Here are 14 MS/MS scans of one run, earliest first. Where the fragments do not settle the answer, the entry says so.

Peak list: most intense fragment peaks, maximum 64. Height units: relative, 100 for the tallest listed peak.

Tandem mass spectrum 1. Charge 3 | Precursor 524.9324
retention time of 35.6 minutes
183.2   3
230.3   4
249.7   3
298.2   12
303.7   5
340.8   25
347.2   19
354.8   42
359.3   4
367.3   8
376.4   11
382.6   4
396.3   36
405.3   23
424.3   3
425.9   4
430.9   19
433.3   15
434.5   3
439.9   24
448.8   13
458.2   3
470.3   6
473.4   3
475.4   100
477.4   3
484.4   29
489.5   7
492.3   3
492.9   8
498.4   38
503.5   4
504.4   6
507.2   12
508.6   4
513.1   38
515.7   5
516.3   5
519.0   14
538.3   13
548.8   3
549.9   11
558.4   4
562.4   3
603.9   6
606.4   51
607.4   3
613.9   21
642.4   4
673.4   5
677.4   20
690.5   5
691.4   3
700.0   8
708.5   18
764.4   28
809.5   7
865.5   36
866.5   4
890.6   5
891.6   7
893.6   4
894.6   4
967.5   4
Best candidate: (tmt)-HMPITSAMQGDR (0.99)
Matched intensity: 70% | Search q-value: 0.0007 | Peptide ends: one end was not made by the enzyme
Explained peaks: 475.4 [y_4] | 606.4 [y_5] | 354.8 [b_4++] | 498.4 [b_2] | 865.5 [y_8] | 484.4 [b_7++] | 764.4 [y_7] | 439.9 [b_6-H2O++] | 405.3 [b_5++] | 613.9 [b_9++] | 677.4 [y_6] | 347.2 [y_3] | 708.5 [b_4] | 433.3 [y_8++] | 519.0 [precursor-H2O+++] | 538.3 [y_10++] | 448.8 [b_6++] | 298.2 [b_3++] | 549.9 [b_8++] | 367.3 [b_1] | 700.0 [b_11++] | 809.5 [b_5] | 470.3 [a_2] | 603.9 [y_11++] | 303.7 [y_5++] | 690.5 [b_4-H2O] | 967.5 [b_7] | 866.5 [y_8 13C] | 642.4 [b_10++] | 607.4 [y_5 13C] | 691.4 [b_4-H2O 13C]

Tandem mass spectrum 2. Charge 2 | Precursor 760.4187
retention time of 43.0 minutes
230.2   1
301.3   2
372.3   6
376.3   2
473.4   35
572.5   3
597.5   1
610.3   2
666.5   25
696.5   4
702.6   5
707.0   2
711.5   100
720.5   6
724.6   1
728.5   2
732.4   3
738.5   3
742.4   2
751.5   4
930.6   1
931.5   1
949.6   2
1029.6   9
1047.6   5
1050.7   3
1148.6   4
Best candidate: (tmt)-AAPQS(ph)PSVPK(tmt) (0.95)
Matched intensity: 88%
Explained peaks: 711.5 [precursor-H3PO4++] | 473.4 [y_2] | 666.5 [b_5-H3PO4] | 1029.6 [b_8-H2O] | 372.3 [b_2] | 1047.6 [b_8] | 1148.6 [y_8] | 751.5 [precursor-H2O++] | 1050.7 [y_8-H3PO4] | 738.5 [y_5-H2O] | 572.5 [y_3] | 949.6 [b_8-H3PO4] | 301.3 [b_1] | 376.3 [y_1] | 597.5 [b_4] | 930.6 [b_7-H2O]

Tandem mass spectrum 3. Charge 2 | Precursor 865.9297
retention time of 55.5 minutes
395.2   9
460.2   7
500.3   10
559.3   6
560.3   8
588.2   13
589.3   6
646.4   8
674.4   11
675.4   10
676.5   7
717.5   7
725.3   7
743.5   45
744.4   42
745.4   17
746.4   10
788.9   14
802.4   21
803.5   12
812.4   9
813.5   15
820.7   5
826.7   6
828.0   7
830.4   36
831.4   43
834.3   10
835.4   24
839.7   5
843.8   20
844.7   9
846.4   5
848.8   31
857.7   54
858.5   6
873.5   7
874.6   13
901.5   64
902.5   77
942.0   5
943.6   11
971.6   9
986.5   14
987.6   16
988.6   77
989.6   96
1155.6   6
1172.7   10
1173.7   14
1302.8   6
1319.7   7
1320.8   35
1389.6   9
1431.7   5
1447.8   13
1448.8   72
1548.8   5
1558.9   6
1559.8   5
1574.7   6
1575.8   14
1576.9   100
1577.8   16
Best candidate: (tmt)-LGC(cam)NAGVSPSFQQH (0.99)
Matched intensity: 32% | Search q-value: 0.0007 | Peptide ends: one end was not made by the enzyme
Explained peaks: 988.6 [b_8] | 901.5 [b_7] | 743.5 [y_6] | 830.4 [y_7] | 802.4 [b_6] | 986.5 [y_9] | 1575.8 [b_13] | 1447.8 [b_12] | 803.5 [b_6 13C] | 674.4 [b_4] | 1172.7 [b_10] | 395.2 [y_3-NH3] | 812.4 [y_7-H2O] | 971.6 [b_8-NH3] | 560.3 [b_3] | 725.3 [y_6-H2O] | 1319.7 [b_11] | 717.5 [a_5] | 873.5 [a_7] | 1302.8 [b_11-NH3] | 1155.6 [b_10-NH3] | 1558.9 [b_13-NH3] | 559.3 [y_4] | 1559.8 [b_13-NH3 13C]

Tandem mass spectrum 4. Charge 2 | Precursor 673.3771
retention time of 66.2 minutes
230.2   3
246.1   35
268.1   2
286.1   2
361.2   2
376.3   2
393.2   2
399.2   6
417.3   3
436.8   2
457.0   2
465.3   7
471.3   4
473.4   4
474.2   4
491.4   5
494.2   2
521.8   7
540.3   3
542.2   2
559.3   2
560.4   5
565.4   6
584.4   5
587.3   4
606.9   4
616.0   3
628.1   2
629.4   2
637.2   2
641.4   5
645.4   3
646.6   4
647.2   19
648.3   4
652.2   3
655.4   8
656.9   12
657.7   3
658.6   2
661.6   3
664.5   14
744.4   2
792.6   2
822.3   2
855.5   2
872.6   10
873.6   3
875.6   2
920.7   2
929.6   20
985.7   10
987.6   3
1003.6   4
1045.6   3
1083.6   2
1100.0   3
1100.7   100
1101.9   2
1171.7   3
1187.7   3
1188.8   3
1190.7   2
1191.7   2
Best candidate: (tmt)-AGIIC(cam)QLN(deam)AR (0.99)
Matched intensity: 49% | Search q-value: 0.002
Explained peaks: 1100.7 [b_8] | 246.1 [y_2] | 664.5 [precursor-H2O++] | 872.6 [b_6] | 985.7 [b_7] | 584.4 [b_4] | 471.3 [b_3] | 873.6 [b_6 13C] | 1171.7 [b_9] | 1045.6 [y_9] | 361.2 [y_3] | 1101.9 [b_8 13C] | 855.5 [b_6-NH3] | 1083.6 [b_8-NH3]

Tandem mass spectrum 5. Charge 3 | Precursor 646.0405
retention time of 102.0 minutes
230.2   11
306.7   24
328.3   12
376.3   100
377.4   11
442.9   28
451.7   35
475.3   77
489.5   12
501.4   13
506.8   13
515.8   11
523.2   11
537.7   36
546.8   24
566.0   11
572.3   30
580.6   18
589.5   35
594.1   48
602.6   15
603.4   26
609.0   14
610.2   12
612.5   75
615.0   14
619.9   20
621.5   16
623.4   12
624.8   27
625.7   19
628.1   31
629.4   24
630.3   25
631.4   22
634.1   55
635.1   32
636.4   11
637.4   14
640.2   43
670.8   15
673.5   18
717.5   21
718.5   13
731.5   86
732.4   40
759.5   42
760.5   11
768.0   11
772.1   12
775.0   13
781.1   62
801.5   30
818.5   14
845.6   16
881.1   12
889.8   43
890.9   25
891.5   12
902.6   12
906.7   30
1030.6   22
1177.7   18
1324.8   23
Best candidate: (tmt)-ATVATQTQFFHVK(tmt) (0.99)
Matched intensity: 53% | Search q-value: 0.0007 | Peptide ends: one end was not made by the enzyme
Explained peaks: 376.3 [y_1] | 731.5 [b_11++] | 475.3 [y_2] | 612.5 [y_3] | 781.1 [b_12++] | 640.2 [precursor-H2O+++] | 759.5 [y_4] | 589.5 [b_9++] | 451.7 [b_7++] | 572.3 [b_4] | 906.7 [y_5] | 801.5 [b_6] | 442.9 [b_7-H2O++] | 306.7 [y_3++] | 1324.8 [b_10] | 1030.6 [b_8] | 673.5 [b_5] | 1177.7 [b_9] | 818.5 [y_12++] | 501.4 [b_3] | 902.6 [b_7] | 772.1 [b_12-H2O++] | 623.4 [y_8-H2O++] | 760.5 [y_4 13C] | 768.0 [y_11++] | 515.8 [b_8++] | 377.4 [y_1 13C]

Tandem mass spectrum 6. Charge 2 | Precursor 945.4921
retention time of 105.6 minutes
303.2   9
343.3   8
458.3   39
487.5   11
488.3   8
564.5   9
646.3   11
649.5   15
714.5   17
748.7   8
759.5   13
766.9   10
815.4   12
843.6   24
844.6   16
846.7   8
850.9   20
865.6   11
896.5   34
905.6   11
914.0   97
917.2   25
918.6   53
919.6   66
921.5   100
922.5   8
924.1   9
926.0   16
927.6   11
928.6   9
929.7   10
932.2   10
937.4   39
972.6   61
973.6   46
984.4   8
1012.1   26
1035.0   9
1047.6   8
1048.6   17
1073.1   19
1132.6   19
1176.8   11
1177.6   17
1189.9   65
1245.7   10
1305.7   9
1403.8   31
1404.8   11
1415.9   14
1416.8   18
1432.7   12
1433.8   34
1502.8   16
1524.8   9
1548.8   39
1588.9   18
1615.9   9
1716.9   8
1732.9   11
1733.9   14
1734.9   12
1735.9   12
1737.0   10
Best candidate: (tmt)-IN(deam)QQEEPGFEVITR (0.75) / (tmt)-INQQ(deam)EEPGFEVITR (0.10)
These differ only in where the modification sits.
Explained peaks, taking the likeliest candidate: 972.6 [b_6] | 918.6 [y_8] | 973.6 [b_6 13C] | 458.3 [b_2] | 843.6 [b_5] | 714.5 [b_4] | 844.6 [b_5 13C] | 1415.9 [y_12-NH3] | 1432.7 [y_12] | 1176.8 [y_10] | 1245.7 [a_9] | 343.3 [b_1] | 1047.6 [y_9]

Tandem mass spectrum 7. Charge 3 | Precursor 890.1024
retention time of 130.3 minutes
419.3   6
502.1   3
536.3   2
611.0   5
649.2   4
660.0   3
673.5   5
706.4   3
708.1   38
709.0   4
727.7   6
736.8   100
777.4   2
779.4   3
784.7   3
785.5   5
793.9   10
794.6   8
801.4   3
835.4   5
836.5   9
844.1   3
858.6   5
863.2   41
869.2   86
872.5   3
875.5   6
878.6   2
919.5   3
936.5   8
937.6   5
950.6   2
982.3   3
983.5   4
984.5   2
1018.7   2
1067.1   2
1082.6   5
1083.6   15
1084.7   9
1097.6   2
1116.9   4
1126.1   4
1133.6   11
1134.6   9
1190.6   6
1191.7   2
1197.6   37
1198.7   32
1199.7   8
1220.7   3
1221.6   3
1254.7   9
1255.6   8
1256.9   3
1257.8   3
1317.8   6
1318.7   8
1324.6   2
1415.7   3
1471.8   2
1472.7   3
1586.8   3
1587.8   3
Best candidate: (tmt)-GSEGLYM(ox)VN(deam)GPPHFTESTVFPR (0.90)
Matched intensity: 54% | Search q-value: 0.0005
Explained peaks: 736.8 [y_13++] | 708.1 [y_12++] | 1197.6 [b_9] | 1198.7 [b_9 13C] | 1083.6 [y_9] | 793.9 [y_14++ or b_13++] | 1254.7 [b_10] | 836.5 [b_6] | 1084.7 [y_9 13C] | 936.5 [y_8] | 1255.6 [b_10 13C] | 419.3 [y_3] | 1317.8 [y_11] | 1082.6 [b_8] | 673.5 [b_5] | 937.6 [y_8 13C] | 835.4 [y_7] | 983.5 [b_7] | 706.4 [y_6] | 1587.8 [y_14 13C] | 1220.7 [y_10] | 1586.8 [y_14] | 919.5 [y_8-NH3] | 984.5 [b_7 13C] | 1471.8 [y_13]

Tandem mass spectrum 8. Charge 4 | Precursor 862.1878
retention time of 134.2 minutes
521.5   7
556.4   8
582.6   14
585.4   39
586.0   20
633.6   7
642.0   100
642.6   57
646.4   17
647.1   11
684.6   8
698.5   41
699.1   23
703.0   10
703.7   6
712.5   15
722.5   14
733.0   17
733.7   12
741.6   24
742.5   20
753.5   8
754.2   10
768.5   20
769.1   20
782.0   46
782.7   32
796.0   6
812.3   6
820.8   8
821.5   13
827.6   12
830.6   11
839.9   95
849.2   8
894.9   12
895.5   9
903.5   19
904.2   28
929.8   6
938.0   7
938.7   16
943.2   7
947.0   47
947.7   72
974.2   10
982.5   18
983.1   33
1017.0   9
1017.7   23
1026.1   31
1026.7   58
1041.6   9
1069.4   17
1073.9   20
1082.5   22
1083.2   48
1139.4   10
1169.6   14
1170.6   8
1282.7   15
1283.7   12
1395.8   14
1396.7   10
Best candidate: (tmt)-YYGQN(deam)GQQILSASQDGTLQSFSTVHEK(tmt) (0.70) / (tmt)-YYGQ(deam)NGQQILSASQDGTLQSFSTVHEK(tmt) (0.15) / (tmt)-YYGQNGQ(deam)QILSASQDGTLQSFSTVHEK(tmt) (0.05)
These differ only in where the modification sits.
Explained peaks, taking the likeliest candidate: 839.9 [y_13++] | 642.6 [y_3] | 947.0 [y_15++] | 782.0 [y_12++] | 585.4 [a_3] | 1026.1 [y_17++] | 741.6 [y_4 or b_4] | 903.5 [y_14++] | 982.5 [y_16++] | 646.4 [y_9++] | 1069.4 [b_18-H2O++] | 1282.7 [b_9] | 1169.6 [b_8] | 582.6 [y_8++] | 1395.8 [b_10] | 722.5 [y_18+++] | 1283.7 [b_9 13C] | 1396.7 [b_10 13C] | 1139.4 [y_19++] | 1041.6 [b_7] | 1170.6 [b_8 13C] | 684.6 [y_17+++] | 556.4 [b_2] | 753.5 [y_11++] | 938.0 [y_15-H2O++] | 521.5 [b_7++] | 929.8 [y_6] | 812.3 [b_13-H2O++]

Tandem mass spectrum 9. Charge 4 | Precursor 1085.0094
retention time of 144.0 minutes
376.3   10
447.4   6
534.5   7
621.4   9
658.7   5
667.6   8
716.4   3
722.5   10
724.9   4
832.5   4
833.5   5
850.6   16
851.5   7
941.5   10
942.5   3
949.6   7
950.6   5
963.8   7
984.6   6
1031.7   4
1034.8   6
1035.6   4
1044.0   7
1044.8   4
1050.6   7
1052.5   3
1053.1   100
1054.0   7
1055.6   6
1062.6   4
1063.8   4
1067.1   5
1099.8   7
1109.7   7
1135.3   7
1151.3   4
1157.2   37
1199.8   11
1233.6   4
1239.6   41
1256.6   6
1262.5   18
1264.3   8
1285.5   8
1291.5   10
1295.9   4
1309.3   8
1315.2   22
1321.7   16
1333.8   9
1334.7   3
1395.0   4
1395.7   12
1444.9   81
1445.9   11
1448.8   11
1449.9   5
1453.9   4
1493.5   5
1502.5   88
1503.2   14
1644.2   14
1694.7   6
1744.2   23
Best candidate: none found

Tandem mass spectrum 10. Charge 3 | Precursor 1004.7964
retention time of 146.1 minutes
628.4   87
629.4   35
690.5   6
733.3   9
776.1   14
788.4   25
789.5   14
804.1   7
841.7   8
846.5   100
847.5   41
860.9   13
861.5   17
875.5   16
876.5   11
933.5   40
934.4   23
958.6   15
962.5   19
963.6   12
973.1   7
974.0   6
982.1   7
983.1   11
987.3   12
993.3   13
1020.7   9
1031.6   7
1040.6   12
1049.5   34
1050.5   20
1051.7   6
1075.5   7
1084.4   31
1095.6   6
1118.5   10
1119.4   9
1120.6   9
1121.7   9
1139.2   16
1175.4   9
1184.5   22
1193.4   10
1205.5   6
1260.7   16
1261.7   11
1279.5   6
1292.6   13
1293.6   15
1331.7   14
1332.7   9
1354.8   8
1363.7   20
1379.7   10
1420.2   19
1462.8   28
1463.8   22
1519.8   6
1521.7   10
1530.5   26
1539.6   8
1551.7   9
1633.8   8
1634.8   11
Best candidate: (tmt)-GM(ox)EGLISPTEAMGNSN(deam)GASSSC(cam)PGWLR (0.90)
Matched intensity: 68% | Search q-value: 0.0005
Explained peaks: 846.5 [b_6] | 628.4 [y_5] | 847.5 [b_6 13C] | 933.5 [b_7] | 629.4 [y_5 13C] | 1049.5 [y_9] | 1084.4 [y_21++] | 1462.8 [b_12] | 788.4 [y_6] | 934.4 [b_7 13C] | 1463.8 [b_12 13C] | 1050.5 [y_9 13C] | 962.5 [y_8] | 875.5 [y_7] | 1260.7 [b_10] | 776.1 [y_15++] | 1331.7 [b_11] | 789.5 [y_6 13C] | 1292.6 [y_12] | 860.9 [b_15++] | 1040.6 [y_20++] | 963.6 [y_8 13C] | 876.5 [y_7 13C] | 1261.7 [b_10 13C] | 1379.7 [y_13] | 1193.4 [b_22++] | 733.3 [b_5] | 1120.6 [y_10] | 1332.7 [b_11 13C] | 1633.8 [b_14] | 841.7 [y_16++] | 1519.8 [b_13] | 690.5 [y_13++]

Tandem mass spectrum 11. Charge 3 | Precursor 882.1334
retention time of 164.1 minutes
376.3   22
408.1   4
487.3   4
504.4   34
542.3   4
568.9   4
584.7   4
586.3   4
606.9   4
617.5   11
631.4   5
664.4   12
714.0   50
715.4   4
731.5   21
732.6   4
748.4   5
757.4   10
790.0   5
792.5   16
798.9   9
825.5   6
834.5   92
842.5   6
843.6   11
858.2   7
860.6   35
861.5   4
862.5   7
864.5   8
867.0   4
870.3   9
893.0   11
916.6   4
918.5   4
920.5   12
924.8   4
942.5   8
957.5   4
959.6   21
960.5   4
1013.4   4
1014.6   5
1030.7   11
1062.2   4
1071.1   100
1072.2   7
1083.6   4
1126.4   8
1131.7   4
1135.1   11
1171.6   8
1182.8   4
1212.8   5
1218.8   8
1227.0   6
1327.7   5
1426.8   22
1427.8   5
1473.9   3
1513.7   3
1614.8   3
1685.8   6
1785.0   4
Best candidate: (tmt)-YAGSALQYEDVSTAVQ(deam)NLQK(tmt) (0.85) / (tmt)-YAGSALQYEDVSTAVQN(deam)LQK(tmt) (0.10)
These differ only in where the modification sits.
Matched intensity: 83% | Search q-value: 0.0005
Explained peaks, taking the likeliest candidate: 1071.1 [b_18++] | 834.5 [b_14-H2O++] | 714.0 [b_11++] | 860.6 [y_5] | 504.4 [y_2] | 376.3 [y_1] | 1426.8 [b_11] | 959.6 [y_6] | 731.5 [y_4] | 792.5 [b_6] | 664.4 [b_10++] | 920.5 [b_7] | 893.0 [b_15++] | 843.6 [b_14++] | 1030.7 [y_7] | 1135.1 [b_19++] | 617.5 [y_3] | 757.4 [b_12++] | 798.9 [b_13-H2O++] | 1126.4 [y_19++ or b_19-H2O++] | 942.5 [y_6-NH3] | 1218.8 [y_9] | 1685.8 [b_14] | 842.5 [y_5-H2O] | 1212.8 [b_9] | 1014.6 [b_17++] | 1327.7 [b_10] | 1427.8 [b_11 13C] | 748.4 [b_12-H2O++] | 957.5 [b_16++] | 487.3 [y_2-NH3] | 1083.6 [b_8] | 1785.0 [b_15] | 960.5 [y_6 13C] | 1062.2 [b_18-H2O++] | 861.5 [y_5 13C] | 1131.7 [y_8] | 732.6 [y_4 13C] | 1513.7 [b_12] | 1614.8 [b_13]

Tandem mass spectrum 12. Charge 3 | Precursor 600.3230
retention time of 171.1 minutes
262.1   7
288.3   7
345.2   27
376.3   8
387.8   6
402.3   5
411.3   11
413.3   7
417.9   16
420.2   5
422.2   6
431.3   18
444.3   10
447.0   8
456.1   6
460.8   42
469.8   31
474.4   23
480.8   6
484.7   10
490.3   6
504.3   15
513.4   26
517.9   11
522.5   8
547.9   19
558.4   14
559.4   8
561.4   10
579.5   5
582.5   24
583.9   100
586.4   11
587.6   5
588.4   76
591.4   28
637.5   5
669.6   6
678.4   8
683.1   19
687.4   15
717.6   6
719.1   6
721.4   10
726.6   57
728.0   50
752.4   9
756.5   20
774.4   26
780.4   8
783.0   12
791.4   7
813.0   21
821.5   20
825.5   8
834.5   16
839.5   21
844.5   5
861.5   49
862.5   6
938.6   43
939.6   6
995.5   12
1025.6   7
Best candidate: (tmt)-FLFDSVSSQ(deam)NVGLR (0.55) / (tmt)-FLFDSVSSQN(deam)VGLR (0.45)
These differ only in where the modification sits.
Explained peaks, taking the likeliest candidate: 728.0 [b_11++] | 861.5 [y_8] | 938.6 [b_6] | 469.8 [b_6++] | 345.2 [y_3] | 774.4 [y_7] | 513.4 [b_7++] | 839.5 [b_5] | 813.0 [b_13++] | 756.5 [b_12++] | 821.5 [b_5-H2O] | 547.9 [b_8-H2O++] | 431.3 [y_8++] | 504.3 [b_7-H2O++] | 687.4 [y_6] | 558.4 [y_5] | 444.3 [y_4] | 752.4 [b_4] | 678.4 [b_10++] | 288.3 [y_2] | 1025.6 [b_7] | 719.1 [b_11-H2O++] | 422.2 [y_8-H2O++] | 490.3 [b_2] | 939.6 [b_6 13C] | 862.5 [y_8 13C] | 387.8 [y_7++] | 480.8 [y_9++] | 637.5 [b_3] | 844.5 [y_8-NH3]

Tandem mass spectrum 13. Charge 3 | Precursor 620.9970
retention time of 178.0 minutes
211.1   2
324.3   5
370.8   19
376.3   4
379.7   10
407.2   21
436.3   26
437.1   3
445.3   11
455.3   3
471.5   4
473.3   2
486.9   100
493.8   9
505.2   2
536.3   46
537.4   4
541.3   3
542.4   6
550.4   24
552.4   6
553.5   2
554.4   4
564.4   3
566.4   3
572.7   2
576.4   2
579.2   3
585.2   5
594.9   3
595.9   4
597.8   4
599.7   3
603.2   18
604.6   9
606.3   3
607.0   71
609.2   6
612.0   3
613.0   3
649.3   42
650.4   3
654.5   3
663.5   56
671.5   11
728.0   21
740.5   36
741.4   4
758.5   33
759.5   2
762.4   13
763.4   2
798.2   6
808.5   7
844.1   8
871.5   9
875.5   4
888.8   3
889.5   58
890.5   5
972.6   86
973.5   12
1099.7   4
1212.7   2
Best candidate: none found

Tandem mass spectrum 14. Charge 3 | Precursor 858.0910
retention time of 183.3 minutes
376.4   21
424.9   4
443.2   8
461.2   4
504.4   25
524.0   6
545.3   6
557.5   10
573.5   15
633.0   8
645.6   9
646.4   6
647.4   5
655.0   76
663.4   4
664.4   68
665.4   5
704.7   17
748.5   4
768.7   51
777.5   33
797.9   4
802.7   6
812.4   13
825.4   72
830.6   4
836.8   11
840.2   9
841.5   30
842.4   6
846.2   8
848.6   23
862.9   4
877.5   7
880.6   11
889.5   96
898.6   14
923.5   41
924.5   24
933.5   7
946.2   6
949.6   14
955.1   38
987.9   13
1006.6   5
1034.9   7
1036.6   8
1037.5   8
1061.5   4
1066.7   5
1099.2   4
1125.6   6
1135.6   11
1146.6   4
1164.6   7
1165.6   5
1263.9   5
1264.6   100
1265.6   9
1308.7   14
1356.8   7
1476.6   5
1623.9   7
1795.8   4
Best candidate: (tmt)-LEFEET(fo)EEPDFTALC(cam)QK(tmt) (0.90)
Matched intensity: 58% | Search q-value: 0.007
Explained peaks: 1264.6 [b_8] | 889.5 [b_13-H2O++] | 655.0 [y_9++] | 664.4 [y_3] | 955.1 [b_14++] | 777.5 [y_4] | 504.4 [y_2] | 848.6 [y_5 or y_12++] | 376.4 [y_1] | 1308.7 [y_9] | 898.6 [b_13++] | 949.6 [y_6] | 812.4 [b_11++] | 1135.6 [b_7] | 1265.6 [b_8 13C] | 633.0 [b_8++] | 877.5 [b_5] | 1623.9 [b_11] | 946.2 [b_14-H2O++] | 1476.6 [b_10] | 665.4 [y_3 13C] | 1006.6 [b_6] | 1795.8 [b_13] | 830.6 [y_5-H2O] | 748.5 [b_4] | 1099.2 [b_16++] | 424.9 [y_5++] | 862.9 [b_12++]

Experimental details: This sample is of Homo sapiens origin. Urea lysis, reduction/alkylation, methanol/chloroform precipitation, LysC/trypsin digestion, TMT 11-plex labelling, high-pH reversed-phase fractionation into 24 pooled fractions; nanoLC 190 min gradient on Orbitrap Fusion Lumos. Sample conditions: run type: fraction series; strain: Jurkat; material: cells; health: T-cell acute lymphoblastic leukemia cell line; time: 4 hours; tmt channels: vehicle (DMSO) x3, ALV1 1 µM, ALV2 1 µM; fraction: 15. Proteins were digested with trypsin. Acquisition: CID on Orbitrap Fusion Lumos. Fragments were measured at unit resolution, so match them within 0.5 m/z.